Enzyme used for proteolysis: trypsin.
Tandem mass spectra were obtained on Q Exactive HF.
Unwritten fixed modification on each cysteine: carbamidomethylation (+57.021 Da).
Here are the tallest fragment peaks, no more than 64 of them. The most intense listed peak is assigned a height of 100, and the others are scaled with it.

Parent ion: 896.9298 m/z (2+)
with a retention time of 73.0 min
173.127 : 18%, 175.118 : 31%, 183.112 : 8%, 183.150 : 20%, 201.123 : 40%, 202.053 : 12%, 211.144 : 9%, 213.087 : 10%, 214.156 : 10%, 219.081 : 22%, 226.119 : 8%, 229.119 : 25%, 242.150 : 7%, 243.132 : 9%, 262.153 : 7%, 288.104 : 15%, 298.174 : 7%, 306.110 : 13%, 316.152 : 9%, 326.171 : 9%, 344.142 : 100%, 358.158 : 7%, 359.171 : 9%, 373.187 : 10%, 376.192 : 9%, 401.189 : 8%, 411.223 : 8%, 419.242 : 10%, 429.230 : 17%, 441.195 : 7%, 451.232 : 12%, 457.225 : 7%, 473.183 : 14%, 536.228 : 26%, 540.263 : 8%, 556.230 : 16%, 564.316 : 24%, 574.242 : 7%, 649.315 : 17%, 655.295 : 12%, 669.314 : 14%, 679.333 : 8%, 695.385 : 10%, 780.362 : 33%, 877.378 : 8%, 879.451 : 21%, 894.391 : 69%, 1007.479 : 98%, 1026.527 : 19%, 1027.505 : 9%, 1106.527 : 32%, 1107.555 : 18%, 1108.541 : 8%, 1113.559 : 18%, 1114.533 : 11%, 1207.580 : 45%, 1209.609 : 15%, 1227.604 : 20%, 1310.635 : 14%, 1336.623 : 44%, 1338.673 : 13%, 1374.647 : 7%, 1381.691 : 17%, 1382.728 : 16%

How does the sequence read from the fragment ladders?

Neutral precursor mass: 1791.845 Da, from m/z 896.9298 at charge 2+.

y ladder as read from the C-terminus, with water plus a proton (19.018) as the base:
y1 175.118: +156.100 = R
y2 262.153: +87.035 = S
y3 376.192: +114.039 = N
y4 536.228: +160.036 = C(+57.02)
y5 649.315: +113.087 = L/I
y6 780.362: +131.047 = M
y7 894.391: +114.029 = N
y8 1007.479: +113.088 = L/I
y10 1207.580: +200.101 = a gap that may be L/I + S, or T + V (this step gives no order)
y11 1336.623: +129.043 = E
Mass difference, last y ion to MH+: 456.23 = residues left unassigned

Reading from the N-terminal end, the b series starts at a proton (1.007):
b2 229.119: +228.112 = a gap that may be D + L/I, or E + V, or M + P (this step gives no order)
b3 344.142: +115.023 = D
b4 457.225: +113.083 = L/I

So far the sequence reads {228.112}DLE{200.101}LNMLCNSR, with masses in place of the unread parts. L = Leu or Ile.

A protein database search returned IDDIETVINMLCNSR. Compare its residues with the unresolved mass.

228.112 Da is ID, whose residues add up to 228.111.
200.101 Da is TV, whose residues add up to 200.116.
The whole peptide comes to 1791.850 Da, against 1791.845 measured.

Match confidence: very strong
Fragment ions: y1 (175.118) | a2 (201.123) | b2 (229.119) | IE internal (243.132) | y2 (262.153) | a3 (316.152) | b3 (344.142) | DIE internal (358.158) | y3-NH3 (359.171) | y3 (376.192) | a4 (429.230) | b4 (457.225) | DDIE internal (473.183) | y4 (536.228) | y5 (649.315) | b6-H2O (669.314) | y6 (780.362) | y7-NH3 (877.378) | y7 (894.391) | y8 (1007.479) | y9 (1106.527) | y10 (1207.580) | y11 (1336.623)
Probably mixed in: AM[Oxidation]SIM[Oxidation]NSFVTDIFER [z=2] - b2 (219.081) | b3 (306.110) | y3 (451.232) | y4 (564.316) | y7 (879.451) | y8 (1026.527) | y9 (1113.559) | y10 (1227.604)